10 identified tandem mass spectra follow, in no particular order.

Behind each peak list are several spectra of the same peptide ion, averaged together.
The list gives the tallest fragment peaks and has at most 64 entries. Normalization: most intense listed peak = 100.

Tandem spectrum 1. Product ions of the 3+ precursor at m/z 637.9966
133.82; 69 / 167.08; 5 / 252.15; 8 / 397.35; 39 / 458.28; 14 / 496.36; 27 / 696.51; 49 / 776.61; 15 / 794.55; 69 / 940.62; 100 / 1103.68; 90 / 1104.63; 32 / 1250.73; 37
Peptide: DQIGTFFYFPSLALHR
Confidence: 90%
Close rivals: none close
Formula: C92H130N22O23; Share of listed intensity explained: 70%; Order not fixed by the main ion series: D1-F6, S11-L12, A13-R16
Fragment assignments:
133.82; 69 (?) / 167.08; 5 (?) / 252.15; 8 (?) / 397.35; 39 (y7^2+) / 458.28; 14 (?) / 496.36; 27 (y4) / 696.51; 49 (y6) / 776.61; 15 (y7-NH3) / 794.55; 69 (?) / 940.62; 100 (y8) / 1103.68; 90 (y9) / 1104.63; 32 (y9 isotope) / 1250.73; 37 (y10)

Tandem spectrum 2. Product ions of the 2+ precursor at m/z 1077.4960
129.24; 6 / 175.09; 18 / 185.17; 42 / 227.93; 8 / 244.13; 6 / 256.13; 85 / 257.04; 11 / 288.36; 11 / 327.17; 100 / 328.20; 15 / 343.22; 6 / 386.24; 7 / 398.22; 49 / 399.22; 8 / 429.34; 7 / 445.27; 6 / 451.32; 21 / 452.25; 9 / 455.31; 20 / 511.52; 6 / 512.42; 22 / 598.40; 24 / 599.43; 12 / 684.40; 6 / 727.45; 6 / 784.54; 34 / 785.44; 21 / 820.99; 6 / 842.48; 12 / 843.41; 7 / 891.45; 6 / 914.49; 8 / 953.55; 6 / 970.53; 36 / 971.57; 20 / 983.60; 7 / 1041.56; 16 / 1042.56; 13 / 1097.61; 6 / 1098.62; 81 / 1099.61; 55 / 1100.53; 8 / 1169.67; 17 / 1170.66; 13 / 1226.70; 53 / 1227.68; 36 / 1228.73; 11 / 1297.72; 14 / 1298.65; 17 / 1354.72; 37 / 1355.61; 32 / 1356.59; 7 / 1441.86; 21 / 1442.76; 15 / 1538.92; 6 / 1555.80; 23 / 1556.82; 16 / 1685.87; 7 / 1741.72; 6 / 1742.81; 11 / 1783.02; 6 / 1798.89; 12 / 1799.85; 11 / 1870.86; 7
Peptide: AAAAAGGENSGAGAGAGEGEFYLR
Confidence: 99%
Close rivals: none close
Formula: C90H136N28O34; Share of listed intensity explained: 54%; Order not fixed by the main ion series: G7-E8, G17-E18
Fragment assignments:
129.24; 6 (?) / 175.09; 18 (y1) / 185.17; 42 (?) / 227.93; 8 (?) / 244.13; 6 (?) / 256.13; 85 (?) / 257.04; 11 (?) / 288.36; 11 (y2) / 327.17; 100 (?) / 328.20; 15 (?) / 343.22; 6 (?) / 386.24; 7 (?) / 398.22; 49 (?) / 399.22; 8 (?) / 429.34; 7 (?) / 445.27; 6 (?) / 451.32; 21 (y3) / 452.25; 9 (?) / 455.31; 20 (?) / 511.52; 6 (?) / 512.42; 22 (?) / 598.40; 24 (y4) / 599.43; 12 (?) / 684.40; 6 (?) / 727.45; 6 (y5) / 784.54; 34 (y6) / 785.44; 21 (y6 isotope) / 820.99; 6 (?) / 842.48; 12 (?) / 843.41; 7 (?) / 891.45; 6 (?) / 914.49; 8 (?) / 953.55; 6 (y8-NH3) / 970.53; 36 (y8) / 971.57; 20 (y8 isotope) / 983.60; 7 (?) / 1041.56; 16 (y9) / 1042.56; 13 (y9 isotope) / 1097.61; 6 (?) / 1098.62; 81 (y10) / 1099.61; 55 (y10 isotope) / 1100.53; 8 (?) / 1169.67; 17 (y11) / 1170.66; 13 (y11 isotope) / 1226.70; 53 (y12) / 1227.68; 36 (y12 isotope) / 1228.73; 11 (?) / 1297.72; 14 (y13) / 1298.65; 17 (?) / 1354.72; 37 (y14) / 1355.61; 32 (y14 isotope) / 1356.59; 7 (?) / 1441.86; 21 (y15) / 1442.76; 15 (y15 isotope) / 1538.92; 6 (?) / 1555.80; 23 (y16) / 1556.82; 16 (?) / 1685.87; 7 (b21-H2O) / 1741.72; 6 (y18) / 1742.81; 11 (?) / 1783.02; 6 (?) / 1798.89; 12 (y19) / 1799.85; 11 (y19 isotope) / 1870.86; 7 (?)

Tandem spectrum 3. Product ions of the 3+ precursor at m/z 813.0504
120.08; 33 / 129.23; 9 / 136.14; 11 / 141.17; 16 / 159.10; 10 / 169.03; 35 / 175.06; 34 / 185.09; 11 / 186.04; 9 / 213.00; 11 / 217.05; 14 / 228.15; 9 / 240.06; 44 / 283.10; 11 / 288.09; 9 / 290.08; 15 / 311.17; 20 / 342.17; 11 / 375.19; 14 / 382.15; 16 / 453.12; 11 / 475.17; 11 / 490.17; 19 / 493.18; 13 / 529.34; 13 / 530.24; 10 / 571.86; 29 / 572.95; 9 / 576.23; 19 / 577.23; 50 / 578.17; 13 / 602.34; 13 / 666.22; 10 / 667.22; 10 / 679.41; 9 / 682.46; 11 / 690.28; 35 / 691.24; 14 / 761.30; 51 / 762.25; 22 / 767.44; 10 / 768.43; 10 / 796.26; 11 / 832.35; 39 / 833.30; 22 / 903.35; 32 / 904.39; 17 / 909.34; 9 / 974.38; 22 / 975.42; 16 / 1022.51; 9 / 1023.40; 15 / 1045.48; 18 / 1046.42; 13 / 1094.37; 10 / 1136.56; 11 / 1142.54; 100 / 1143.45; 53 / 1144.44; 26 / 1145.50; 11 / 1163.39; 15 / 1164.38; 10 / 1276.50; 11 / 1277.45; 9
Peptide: ETFDTSDLN[Deamidated]ASLPAAAAALSAEDR
Confidence: 99%
Close rivals: none close
Formula: C102H161N27O42; Share of listed intensity explained: 58%; Order not fixed by the main ion series: E1-D4, T5-D7, N9-L12, A21-E22
Fragment assignments:
120.08; 33 (immonium F) / 129.23; 9 (?) / 136.14; 11 (?) / 141.17; 16 (?) / 159.10; 10 (?) / 169.03; 35 (?) / 175.06; 34 (y1) / 185.09; 11 (?) / 186.04; 9 (?) / 213.00; 11 (b2-H2O) / 217.05; 14 (?) / 228.15; 9 (?) / 240.06; 44 (?) / 283.10; 11 (?) / 288.09; 9 (?) / 290.08; 15 (y2) / 311.17; 20 (?) / 342.17; 11 (?) / 375.19; 14 (?) / 382.15; 16 (?) / 453.12; 11 (?) / 475.17; 11 (b4-H2O) / 490.17; 19 (y4) / 493.18; 13 (b4) / 529.34; 13 (?) / 530.24; 10 (?) / 571.86; 29 (y12^2+) / 572.95; 9 (?) / 576.23; 19 (b5-H2O) / 577.23; 50 (y5) / 578.17; 13 (y5 isotope) / 602.34; 13 (?) / 666.22; 10 (?) / 667.22; 10 (?) / 679.41; 9 (?) / 682.46; 11 (?) / 690.28; 35 (y6) / 691.24; 14 (y6 isotope) / 761.30; 51 (y7) / 762.25; 22 (y7 isotope) / 767.44; 10 (?) / 768.43; 10 (?) / 796.26; 11 (b7) / 832.35; 39 (y8) / 833.30; 22 (y8 isotope) / 903.35; 32 (y9) / 904.39; 17 (y9 isotope) / 909.34; 9 (b8) / 974.38; 22 (y10 or b20^2+) / 975.42; 16 (?) / 1022.51; 9 (?) / 1023.40; 15 (?) / 1045.48; 18 (y11) / 1046.42; 13 (y11 isotope) / 1094.37; 10 (?) / 1136.56; 11 (?) / 1142.54; 100 (y12) / 1143.45; 53 (y12 isotope) / 1144.44; 26 (?) / 1145.50; 11 (?) / 1163.39; 15 (?) / 1164.38; 10 (?) / 1276.50; 11 (?) / 1277.45; 9 (?)

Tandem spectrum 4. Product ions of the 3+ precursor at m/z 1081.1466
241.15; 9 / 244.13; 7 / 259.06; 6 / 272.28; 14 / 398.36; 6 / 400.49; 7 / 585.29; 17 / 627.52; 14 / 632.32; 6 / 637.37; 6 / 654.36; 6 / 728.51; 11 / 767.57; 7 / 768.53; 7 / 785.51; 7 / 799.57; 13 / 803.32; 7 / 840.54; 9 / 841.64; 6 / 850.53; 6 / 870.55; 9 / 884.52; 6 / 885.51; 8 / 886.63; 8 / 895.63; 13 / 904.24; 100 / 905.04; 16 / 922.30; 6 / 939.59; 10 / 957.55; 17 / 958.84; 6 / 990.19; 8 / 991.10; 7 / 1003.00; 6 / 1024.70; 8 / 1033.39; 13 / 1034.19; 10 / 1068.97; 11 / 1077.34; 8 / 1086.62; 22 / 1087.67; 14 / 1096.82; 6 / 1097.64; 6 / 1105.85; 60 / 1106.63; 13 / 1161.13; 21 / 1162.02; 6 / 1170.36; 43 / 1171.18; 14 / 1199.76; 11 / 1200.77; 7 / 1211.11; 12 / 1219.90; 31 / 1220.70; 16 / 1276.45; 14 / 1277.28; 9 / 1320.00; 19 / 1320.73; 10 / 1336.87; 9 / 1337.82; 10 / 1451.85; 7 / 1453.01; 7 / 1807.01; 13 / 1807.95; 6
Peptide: EEEN[Deamidated]TSLVEGSSGDPEEDHLESAATNLQPR
Confidence: 99%
Close rivals: none close
Formula: C131H205N37O59; Share of listed intensity explained: 68%; Order not fixed by the main ion series: E3-T5, P15-E17, N26-Q28, P29-R30
Fragment assignments:
241.15; 9 (b2-H2O) / 244.13; 7 (?) / 259.06; 6 (b2) / 272.28; 14 (y2) / 398.36; 6 (?) / 400.49; 7 (?) / 585.29; 17 (?) / 627.52; 14 (y5) / 632.32; 6 (b12^2+) / 637.37; 6 (?) / 654.36; 6 (?) / 728.51; 11 (y6) / 767.57; 7 (?) / 768.53; 7 (?) / 785.51; 7 (?) / 799.57; 13 (y7) / 803.32; 7 (?) / 840.54; 9 (?) / 841.64; 6 (?) / 850.53; 6 (?) / 870.55; 9 (y8) / 884.52; 6 (?) / 885.51; 8 (b8-H2O) / 886.63; 8 (?) / 895.63; 13 (?) / 904.24; 100 (y16^2+) / 905.04; 16 (?) / 922.30; 6 (?) / 939.59; 10 (y9-H2O) / 957.55; 17 (y9) / 958.84; 6 (?) / 990.19; 8 (y18^2+) / 991.10; 7 (?) / 1003.00; 6 (?) / 1024.70; 8 (y19-H2O^2+) / 1033.39; 13 (y19^2+) / 1034.19; 10 (?) / 1068.97; 11 (?) / 1077.34; 8 (y20^2+) / 1086.62; 22 (y10) / 1087.67; 14 (y10 isotope) / 1096.82; 6 (y21-H2O^2+) / 1097.64; 6 (?) / 1105.85; 60 (y21^2+) / 1106.63; 13 (?) / 1161.13; 21 (y22-H2O^2+) / 1162.02; 6 (?) / 1170.36; 43 (y22^2+) / 1171.18; 14 (?) / 1199.76; 11 (y11) / 1200.77; 7 (y11 isotope) / 1211.11; 12 (?) / 1219.90; 31 (y23^2+) / 1220.70; 16 (?) / 1276.45; 14 (y24^2+) / 1277.28; 9 (?) / 1320.00; 19 (y25^2+) / 1320.73; 10 (b13) / 1336.87; 9 (y12) / 1337.82; 10 (y12 isotope) / 1451.85; 7 (y13) / 1453.01; 7 (y13 isotope) / 1807.01; 13 (y16) / 1807.95; 6 (y16 isotope)

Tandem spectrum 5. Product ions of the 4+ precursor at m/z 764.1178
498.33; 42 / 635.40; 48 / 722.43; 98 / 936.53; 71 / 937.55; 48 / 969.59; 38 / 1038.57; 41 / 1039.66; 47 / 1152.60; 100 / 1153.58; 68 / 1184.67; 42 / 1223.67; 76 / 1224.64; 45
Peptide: ELGVPIVMHDYLTGGFTAN[Deamidated]TTLSHYC[Carbamidomethyl]R
Confidence: 90%
Close rivals: none close
Formula: C135H205N35O42S2; Share of listed intensity explained: 84%; Order not fixed by the main ion series: E1-H9, D10-T17, N19-T20, T21-L22, Y25-R27
Fragment assignments:
498.33; 42 (y3) / 635.40; 48 (y4) / 722.43; 98 (y5) / 936.53; 71 (y7) / 937.55; 48 (y7 isotope) / 969.59; 38 (?) / 1038.57; 41 (?) / 1039.66; 47 (y18^2+) / 1152.60; 100 (y9) / 1153.58; 68 (y9 isotope) / 1184.67; 42 (?) / 1223.67; 76 (y10) / 1224.64; 45 (y10 isotope)

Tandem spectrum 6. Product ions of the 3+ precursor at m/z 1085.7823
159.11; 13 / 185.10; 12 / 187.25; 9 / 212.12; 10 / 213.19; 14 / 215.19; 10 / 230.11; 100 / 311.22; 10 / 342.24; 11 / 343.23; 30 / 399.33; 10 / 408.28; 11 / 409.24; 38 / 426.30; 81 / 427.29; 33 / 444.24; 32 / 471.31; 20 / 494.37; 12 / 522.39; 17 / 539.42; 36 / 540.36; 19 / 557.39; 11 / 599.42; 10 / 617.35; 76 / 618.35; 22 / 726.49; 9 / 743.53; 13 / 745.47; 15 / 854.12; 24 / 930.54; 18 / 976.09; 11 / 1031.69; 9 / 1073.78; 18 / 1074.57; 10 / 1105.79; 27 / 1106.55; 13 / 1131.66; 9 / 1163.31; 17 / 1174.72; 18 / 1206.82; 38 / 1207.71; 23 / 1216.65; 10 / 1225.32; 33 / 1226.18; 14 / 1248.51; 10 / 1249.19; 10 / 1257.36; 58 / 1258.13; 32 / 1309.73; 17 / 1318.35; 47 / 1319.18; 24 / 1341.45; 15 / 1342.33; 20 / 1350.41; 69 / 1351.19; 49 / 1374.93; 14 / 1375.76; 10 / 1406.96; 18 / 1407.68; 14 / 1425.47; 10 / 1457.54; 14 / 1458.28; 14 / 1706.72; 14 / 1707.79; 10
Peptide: DNLTLWTSDMQEDGGDEM[Oxidation]RDANKPDEEQ
Confidence: 85%
Close rivals: none close
Formula: C130H199N37O57S2; Share of listed intensity explained: 54%; Order not fixed by the main ion series: D1-N2, S8-Q11, E12-D13, G14-D20, A21-N22, P24-Q28
Fragment assignments:
159.11; 13 (immonium W) / 185.10; 12 (?) / 187.25; 9 (?) / 212.12; 10 (b2-H2O) / 213.19; 14 (b2-NH3) / 215.19; 10 (?) / 230.11; 100 (b2) / 311.22; 10 (?) / 342.24; 11 (?) / 343.23; 30 (b3) / 399.33; 10 (?) / 408.28; 11 (?) / 409.24; 38 (?) / 426.30; 81 (b4-H2O) / 427.29; 33 (?) / 444.24; 32 (b4) / 471.31; 20 (?) / 494.37; 12 (?) / 522.39; 17 (?) / 539.42; 36 (b5-H2O) / 540.36; 19 (?) / 557.39; 11 (b5) / 599.42; 10 (?) / 617.35; 76 (y5) / 618.35; 22 (y5 isotope) / 726.49; 9 (b6-NH3) / 743.53; 13 (b6) / 745.47; 15 (y6) / 854.12; 24 (y15^2+) / 930.54; 18 (y8) / 976.09; 11 (y17^2+) / 1031.69; 9 (?) / 1073.78; 18 (?) / 1074.57; 10 (?) / 1105.79; 27 (y19^2+ or b19^2+) / 1106.55; 13 (?) / 1131.66; 9 (?) / 1163.31; 17 (y20^2+ or b20^2+) / 1174.72; 18 (?) / 1206.82; 38 (y21^2+) / 1207.71; 23 (?) / 1216.65; 10 (?) / 1225.32; 33 (?) / 1226.18; 14 (?) / 1248.51; 10 (?) / 1249.19; 10 (?) / 1257.36; 58 (y22^2+) / 1258.13; 32 (?) / 1309.73; 17 (?) / 1318.35; 47 (?) / 1319.18; 24 (?) / 1341.45; 15 (?) / 1342.33; 20 (?) / 1350.41; 69 (y23^2+) / 1351.19; 49 (?) / 1374.93; 14 (?) / 1375.76; 10 (?) / 1406.96; 18 (y24^2+) / 1407.68; 14 (?) / 1425.47; 10 (?) / 1457.54; 14 (y25^2+) / 1458.28; 14 (?) / 1706.72; 14 (y15) / 1707.79; 10 (y15 isotope)

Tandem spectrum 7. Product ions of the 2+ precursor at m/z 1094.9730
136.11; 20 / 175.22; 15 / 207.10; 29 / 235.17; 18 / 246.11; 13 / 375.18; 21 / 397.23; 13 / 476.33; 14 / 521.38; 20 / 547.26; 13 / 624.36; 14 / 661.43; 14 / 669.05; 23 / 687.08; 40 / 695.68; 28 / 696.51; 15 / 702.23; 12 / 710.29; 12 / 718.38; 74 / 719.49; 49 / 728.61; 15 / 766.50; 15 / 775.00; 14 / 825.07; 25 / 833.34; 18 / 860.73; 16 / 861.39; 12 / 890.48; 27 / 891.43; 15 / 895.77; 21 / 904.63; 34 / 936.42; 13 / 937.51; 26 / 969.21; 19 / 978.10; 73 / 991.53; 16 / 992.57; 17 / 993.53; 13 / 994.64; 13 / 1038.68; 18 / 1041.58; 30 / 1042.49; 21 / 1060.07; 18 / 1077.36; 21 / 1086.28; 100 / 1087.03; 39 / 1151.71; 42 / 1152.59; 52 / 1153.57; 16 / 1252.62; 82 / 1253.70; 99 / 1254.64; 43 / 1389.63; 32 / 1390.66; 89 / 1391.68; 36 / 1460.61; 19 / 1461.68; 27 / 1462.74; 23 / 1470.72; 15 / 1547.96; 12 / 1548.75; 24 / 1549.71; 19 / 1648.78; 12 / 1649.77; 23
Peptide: AYFSATSAHTC[Carbamidomethyl]TGDGN[Deamidated]AMVAR
Confidence: 99%
Close rivals: none close
Formula: C90H137N27O33S2; Share of listed intensity explained: 51%; Order not fixed by the main ion series: A1-Y2, S4-A5, T12-D14, G15-N16, M18-V19
Fragment assignments:
136.11; 20 (immonium Y) / 175.22; 15 (y1) / 207.10; 29 (a2) / 235.17; 18 (b2) / 246.11; 13 (y2) / 375.18; 21 (?) / 397.23; 13 (?) / 476.33; 14 (y4) / 521.38; 20 (?) / 547.26; 13 (y5) / 624.36; 14 (b6-NH3) / 661.43; 14 (?) / 669.05; 23 (?) / 687.08; 40 (y13-H2O^2+) / 695.68; 28 (?) / 696.51; 15 (?) / 702.23; 12 (?) / 710.29; 12 (?) / 718.38; 74 (?) / 719.49; 49 (?) / 728.61; 15 (?) / 766.50; 15 (?) / 775.00; 14 (y15^2+) / 825.07; 25 (?) / 833.34; 18 (?) / 860.73; 16 (?) / 861.39; 12 (?) / 890.48; 27 (?) / 891.43; 15 (?) / 895.77; 21 (?) / 904.63; 34 (y18^2+) / 936.42; 13 (b9) / 937.51; 26 (?) / 969.21; 19 (?) / 978.10; 73 (y19^2+) / 991.53; 16 (?) / 992.57; 17 (y10) / 993.53; 13 (y10 isotope) / 994.64; 13 (?) / 1038.68; 18 (?) / 1041.58; 30 (?) / 1042.49; 21 (?) / 1060.07; 18 (?) / 1077.36; 21 (?) / 1086.28; 100 (p-H2O^2+) / 1087.03; 39 (?) / 1151.71; 42 (?) / 1152.59; 52 (y11) / 1153.57; 16 (y11 isotope) / 1252.62; 82 (?) / 1253.70; 99 (y12) / 1254.64; 43 (y12 isotope) / 1389.63; 32 (?) / 1390.66; 89 (y13) / 1391.68; 36 (y13 isotope) / 1460.61; 19 (?) / 1461.68; 27 (y14) / 1462.74; 23 (y14 isotope) / 1470.72; 15 (b14) / 1547.96; 12 (?) / 1548.75; 24 (y15) / 1549.71; 19 (y15 isotope) / 1648.78; 12 (?) / 1649.77; 23 (y16)

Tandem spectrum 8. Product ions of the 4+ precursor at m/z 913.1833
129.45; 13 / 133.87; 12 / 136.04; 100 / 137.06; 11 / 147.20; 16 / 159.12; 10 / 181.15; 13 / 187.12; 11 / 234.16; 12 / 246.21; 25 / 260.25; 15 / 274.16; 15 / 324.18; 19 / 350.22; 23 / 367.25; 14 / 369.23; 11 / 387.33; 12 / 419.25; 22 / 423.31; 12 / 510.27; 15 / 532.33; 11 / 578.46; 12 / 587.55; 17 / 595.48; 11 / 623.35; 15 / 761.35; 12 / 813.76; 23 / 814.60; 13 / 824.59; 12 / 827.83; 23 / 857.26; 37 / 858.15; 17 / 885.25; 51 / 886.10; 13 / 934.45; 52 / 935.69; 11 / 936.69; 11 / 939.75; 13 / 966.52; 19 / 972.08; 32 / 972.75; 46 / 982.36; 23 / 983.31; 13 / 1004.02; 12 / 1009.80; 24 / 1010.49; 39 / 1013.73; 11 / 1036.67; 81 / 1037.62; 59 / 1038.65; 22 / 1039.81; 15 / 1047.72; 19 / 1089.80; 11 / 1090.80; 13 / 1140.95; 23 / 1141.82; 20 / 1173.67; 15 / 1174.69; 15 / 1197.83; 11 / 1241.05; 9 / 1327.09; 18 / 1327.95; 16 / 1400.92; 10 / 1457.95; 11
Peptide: DAYC[Carbamidomethyl]LLNFGDSITTDHISPAGN[Deamidated]IHPDSAAATYLK
Confidence: 95%
Close rivals: none close
Formula: C160H241N41O55S; Share of listed intensity explained: 55%; Order not fixed by the main ion series: D1-A2, G9-D10, T14-D15, H16-I17, S18-I23, P25-D26, S27-A29, A30-T31
Fragment assignments:
129.45; 13 (?) / 133.87; 12 (?) / 136.04; 100 (immonium Y) / 137.06; 11 (?) / 147.20; 16 (y1) / 159.12; 10 (a2) / 181.15; 13 (?) / 187.12; 11 (b2) / 234.16; 12 (?) / 246.21; 25 (?) / 260.25; 15 (y2) / 274.16; 15 (?) / 324.18; 19 (?) / 350.22; 23 (b3) / 367.25; 14 (?) / 369.23; 11 (?) / 387.33; 12 (?) / 419.25; 22 (?) / 423.31; 12 (y3) / 510.27; 15 (b4) / 532.33; 11 (?) / 578.46; 12 (?) / 587.55; 17 (y11^2+) / 595.48; 11 (y5) / 623.35; 15 (b5) / 761.35; 12 (y22^3+) / 813.76; 23 (?) / 814.60; 13 (?) / 824.59; 12 (y8) / 827.83; 23 (?) / 857.26; 37 (y17^2+) / 858.15; 17 (?) / 885.25; 51 (y26^3+) / 886.10; 13 (?) / 934.45; 52 (y27^3+) / 935.69; 11 (?) / 936.69; 11 (?) / 939.75; 13 (?) / 966.52; 19 (?) / 972.08; 32 (b27^3+ or y28^3+) / 972.75; 46 (?) / 982.36; 23 (y19^2+) / 983.31; 13 (?) / 1004.02; 12 (?) / 1009.80; 24 (?) / 1010.49; 39 (?) / 1013.73; 11 (?) / 1036.67; 81 (y10) / 1037.62; 59 (y10 isotope) / 1038.65; 22 (?) / 1039.81; 15 (?) / 1047.72; 19 (y30^3+) / 1089.80; 11 (?) / 1090.80; 13 (y21^2+) / 1140.95; 23 (y22^2+) / 1141.82; 20 (?) / 1173.67; 15 (y11) / 1174.69; 15 (?) / 1197.83; 11 (y23^2+) / 1241.05; 9 (y24^2+) / 1327.09; 18 (y26^2+) / 1327.95; 16 (?) / 1400.92; 10 (y27^2+) / 1457.95; 11 (y28^2+)

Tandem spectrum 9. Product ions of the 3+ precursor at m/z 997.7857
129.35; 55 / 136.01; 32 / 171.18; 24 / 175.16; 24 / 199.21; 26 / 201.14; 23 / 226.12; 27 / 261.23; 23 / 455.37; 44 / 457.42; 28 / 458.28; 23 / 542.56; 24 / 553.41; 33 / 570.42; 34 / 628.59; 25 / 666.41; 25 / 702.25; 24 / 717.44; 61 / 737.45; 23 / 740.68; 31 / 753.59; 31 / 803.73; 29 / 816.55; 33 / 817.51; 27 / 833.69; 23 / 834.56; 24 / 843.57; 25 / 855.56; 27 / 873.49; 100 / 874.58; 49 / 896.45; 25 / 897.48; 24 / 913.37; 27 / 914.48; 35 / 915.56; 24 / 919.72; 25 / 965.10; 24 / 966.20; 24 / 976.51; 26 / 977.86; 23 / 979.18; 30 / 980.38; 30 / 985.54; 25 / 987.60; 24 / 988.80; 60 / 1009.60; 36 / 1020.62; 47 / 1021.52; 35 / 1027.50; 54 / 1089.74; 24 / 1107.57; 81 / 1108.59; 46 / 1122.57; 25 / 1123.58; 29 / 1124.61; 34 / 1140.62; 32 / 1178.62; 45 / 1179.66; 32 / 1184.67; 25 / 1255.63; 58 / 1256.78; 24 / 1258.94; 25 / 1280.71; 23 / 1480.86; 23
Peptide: ATMEDAHSALLDLDNDTASFGVFDGHGGK
Confidence: 99%
Close rivals: none close
Formula: C127H191N35O47S; Share of listed intensity explained: 46%; Order not fixed by the main ion series: A1-A9, L13-T17, G25-H26, G27-K29
Fragment assignments:
129.35; 55 (?) / 136.01; 32 (?) / 171.18; 24 (?) / 175.16; 24 (?) / 199.21; 26 (?) / 201.14; 23 (?) / 226.12; 27 (?) / 261.23; 23 (y3) / 455.37; 44 (y5) / 457.42; 28 (?) / 458.28; 23 (?) / 542.56; 24 (?) / 553.41; 33 (?) / 570.42; 34 (y6) / 628.59; 25 (b12^2+) / 666.41; 25 (?) / 702.25; 24 (?) / 717.44; 61 (y7) / 737.45; 23 (?) / 740.68; 31 (?) / 753.59; 31 (?) / 803.73; 29 (?) / 816.55; 33 (y8) / 817.51; 27 (?) / 833.69; 23 (?) / 834.56; 24 (?) / 843.57; 25 (?) / 855.56; 27 (y9-H2O) / 873.49; 100 (y9) / 874.58; 49 (y9 isotope) / 896.45; 25 (b9-H2O) / 897.48; 24 (?) / 913.37; 27 (?) / 914.48; 35 (b9) / 915.56; 24 (b9 isotope) / 919.72; 25 (?) / 965.10; 24 (?) / 966.20; 24 (?) / 976.51; 26 (?) / 977.86; 23 (?) / 979.18; 30 (?) / 980.38; 30 (?) / 985.54; 25 (?) / 987.60; 24 (?) / 988.80; 60 (?) / 1009.60; 36 (?) / 1020.62; 47 (y10) / 1021.52; 35 (y10 isotope) / 1027.50; 54 (b10) / 1089.74; 24 (?) / 1107.57; 81 (y11) / 1108.59; 46 (y11 isotope) / 1122.57; 25 (b11-H2O) / 1123.58; 29 (?) / 1124.61; 34 (?) / 1140.62; 32 (b11) / 1178.62; 45 (y12) / 1179.66; 32 (y12 isotope) / 1184.67; 25 (?) / 1255.63; 58 (b12) / 1256.78; 24 (b12 isotope) / 1258.94; 25 (?) / 1280.71; 23 (?) / 1480.86; 23 (?)

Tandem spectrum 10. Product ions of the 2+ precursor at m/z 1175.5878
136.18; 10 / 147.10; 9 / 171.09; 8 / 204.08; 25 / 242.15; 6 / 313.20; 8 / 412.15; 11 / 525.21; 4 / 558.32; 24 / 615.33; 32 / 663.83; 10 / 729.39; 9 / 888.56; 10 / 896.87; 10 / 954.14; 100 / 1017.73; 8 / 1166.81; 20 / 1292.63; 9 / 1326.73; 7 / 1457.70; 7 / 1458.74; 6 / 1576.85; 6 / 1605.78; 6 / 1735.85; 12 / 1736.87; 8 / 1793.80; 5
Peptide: AGLSDPNRPIASFMFMGPTGVGK
Confidence: 90%
Close rivals: none close
Formula: C104H164N28O30S2; Share of listed intensity explained: 76%; Order not fixed by the main ion series: A1-L3, S4-D5, P6-F13, F15-M16, P18-V21
Fragment assignments:
136.18; 10 (?) / 147.10; 9 (y1) / 171.09; 8 (?) / 204.08; 25 (y2) / 242.15; 6 (b3) / 313.20; 8 (?) / 412.15; 11 (?) / 525.21; 4 (?) / 558.32; 24 (y6) / 615.33; 32 (y7) / 663.83; 10 (b13^2+) / 729.39; 9 (y8-NH3 or b14^2+) / 888.56; 10 (?) / 896.87; 10 (?) / 954.14; 100 (y18^2+) / 1017.73; 8 (?) / 1166.81; 20 (p-H2O^2+) / 1292.63; 9 (?) / 1326.73; 7 (b13) / 1457.70; 7 (b14) / 1458.74; 6 (b14 isotope) / 1576.85; 6 (a15) / 1605.78; 6 (?) / 1735.85; 12 (b16) / 1736.87; 8 (b16 isotope) / 1793.80; 5 (?)

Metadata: The sample analysed here came from Zea mays. Fragmentation: HCD. Low-resolution MS/MS; allow 0.5 m/z on fragment masses.